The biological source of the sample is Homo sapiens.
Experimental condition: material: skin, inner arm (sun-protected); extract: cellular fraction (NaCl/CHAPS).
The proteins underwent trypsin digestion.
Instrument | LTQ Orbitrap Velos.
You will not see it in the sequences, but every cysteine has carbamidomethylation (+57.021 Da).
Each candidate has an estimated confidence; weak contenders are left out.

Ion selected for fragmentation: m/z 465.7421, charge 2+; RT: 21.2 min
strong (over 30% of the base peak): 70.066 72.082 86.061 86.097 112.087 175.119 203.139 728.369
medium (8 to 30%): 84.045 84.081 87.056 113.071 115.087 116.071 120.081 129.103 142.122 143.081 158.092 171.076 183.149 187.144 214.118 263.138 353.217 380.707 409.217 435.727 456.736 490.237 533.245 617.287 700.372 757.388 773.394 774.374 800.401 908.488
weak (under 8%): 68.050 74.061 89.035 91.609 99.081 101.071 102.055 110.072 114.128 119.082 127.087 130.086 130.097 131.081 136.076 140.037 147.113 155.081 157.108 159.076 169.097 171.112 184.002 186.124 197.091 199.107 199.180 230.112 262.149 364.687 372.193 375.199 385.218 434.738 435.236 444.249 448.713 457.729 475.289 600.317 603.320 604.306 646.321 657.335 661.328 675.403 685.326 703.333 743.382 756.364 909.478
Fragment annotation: y1 at 175.119, y6 at 646.321, y7 at 703.333, y8 at 774.374, b7 at 685.326, b8 at 756.364, y1-18 at 157.108, y1-17 at 158.092, a7 at 657.335, a8 at 728.369, precursor-18^2 at 456.736, imm. P at 70.066, imm. E-18 at 84.045, imm. E at 102.055, imm. R-17 at 112.087
Proposed peptide: RAGSESPAR
Match confidence: 0.99
Elemental formula: C36H63N15O14 | Calculated monoisotopic mass: 929.4679 Da | Error: +1.9 ppm | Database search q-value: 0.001 | From protein: C2 calcium-dependent domain-containing protein 4B (C2CD4B, A6NLJ0) | Observed mass: 929.470 Da